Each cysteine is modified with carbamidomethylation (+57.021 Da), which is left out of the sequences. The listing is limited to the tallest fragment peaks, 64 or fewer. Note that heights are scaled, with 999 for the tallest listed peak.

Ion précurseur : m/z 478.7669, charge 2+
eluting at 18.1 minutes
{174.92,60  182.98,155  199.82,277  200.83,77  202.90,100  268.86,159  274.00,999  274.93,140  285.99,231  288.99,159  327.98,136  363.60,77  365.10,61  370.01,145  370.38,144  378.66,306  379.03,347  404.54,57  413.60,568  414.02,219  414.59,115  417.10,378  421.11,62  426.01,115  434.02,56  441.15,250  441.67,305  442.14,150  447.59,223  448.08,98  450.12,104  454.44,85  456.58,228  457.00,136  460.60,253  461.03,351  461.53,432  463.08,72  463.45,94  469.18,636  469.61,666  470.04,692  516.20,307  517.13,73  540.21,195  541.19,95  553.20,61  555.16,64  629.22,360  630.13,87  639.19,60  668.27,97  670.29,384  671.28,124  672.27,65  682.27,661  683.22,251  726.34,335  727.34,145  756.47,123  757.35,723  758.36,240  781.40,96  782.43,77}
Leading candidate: AQQLVQNR
Estimated probability: 99%
Also possible: nothing close
Modifications: none
Calculated monoisotopic mass: 955.5199 Da
Intensity explained: 27%
Backbone bonds with an ion: 6 of 7
Peaks accounted for: 174.92 -> y1; 288.99 -> y2; 417.10 -> y3; 516.20 -> y4; 629.22 -> y5; 757.35 -> y6; 327.98 -> b3; 441.15 -> b4; 540.21 -> b5; 668.27 -> b6; 182.98 -> b2-NH3; 470.04 -> parent-H2O 2+; 517.13 -> y4 M+1; 630.13 -> y5 M+1; 758.36 -> y6 M+1

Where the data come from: Sampled organism(s): Rhizobium cf. leguminosarum. Protein cleavage by trypsin. Spectra were recorded on LTQ Orbitrap Elite using CID fragmentation. Fragments were measured at unit resolution, so match them within 0.5 m/z.